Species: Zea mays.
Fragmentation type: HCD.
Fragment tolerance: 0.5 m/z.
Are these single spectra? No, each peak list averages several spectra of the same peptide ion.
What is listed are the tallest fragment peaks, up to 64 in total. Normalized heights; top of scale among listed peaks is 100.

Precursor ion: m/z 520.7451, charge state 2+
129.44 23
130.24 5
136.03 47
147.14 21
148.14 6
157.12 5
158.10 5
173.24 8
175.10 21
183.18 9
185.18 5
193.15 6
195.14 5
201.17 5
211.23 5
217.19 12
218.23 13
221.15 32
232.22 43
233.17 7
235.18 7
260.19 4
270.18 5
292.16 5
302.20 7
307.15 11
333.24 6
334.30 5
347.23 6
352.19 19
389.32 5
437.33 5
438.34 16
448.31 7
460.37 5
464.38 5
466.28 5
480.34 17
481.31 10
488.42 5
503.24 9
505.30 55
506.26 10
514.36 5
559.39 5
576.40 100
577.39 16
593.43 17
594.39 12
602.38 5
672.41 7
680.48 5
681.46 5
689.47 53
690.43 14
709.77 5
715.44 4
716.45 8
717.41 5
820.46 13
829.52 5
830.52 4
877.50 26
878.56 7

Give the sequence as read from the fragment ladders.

The 2+ precursor ion, m/z 520.7451, has neutral mass 1039.476 Da.

Reading the y ions from the C-terminus, with water plus a proton (19.018) as the start:
y1 175.10: +156.08 = R
y2 232.22: +57.12 = G
y3 347.23: +115.01 = D
y4 448.31: +101.08 = T
y5 505.30: +56.99 = G
y6 576.40: +71.10 = A
y7 689.47: +113.07 = L/I
y8 820.46: +130.99 = M
y9 877.50: +57.04 = G
Final y -> MH+: 162.98 = Y

b ladder as read from the N-terminus, with a proton (1.007) as the base:
b2 221.15: +220.14 = a gap that may be G + Y (this step gives no order)
b3 352.19: +131.04 = M
b? 593.43: +241.24 = a gap that may be K/Q + L/I (this step gives no order)

For the matched peptide, YGMLAGTDGR, the calculated mass is 1039.476 Da. The ladders do not distinguish L from I.

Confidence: very high, 99%
Fragment annotation: {"y1": 175.10, "y2": 232.22, "y3": 347.23, "y4": 448.31, "y5": 505.30, "y6": 576.40, "y7": 689.47, "y8": 820.46, "y9": 877.50, "b2": 221.15, "b3": 352.19, "b6": 593.43, "y1-H2O": 157.12, "y1-NH3": 158.10, "y6-NH3": 559.39, "y7-NH3": 672.41, "a2": 193.15, "a4": 437.33, "y5 iso1": 506.26, "y6 iso1": 577.39, "y7 iso1": 690.43, "y9 iso1": 878.56}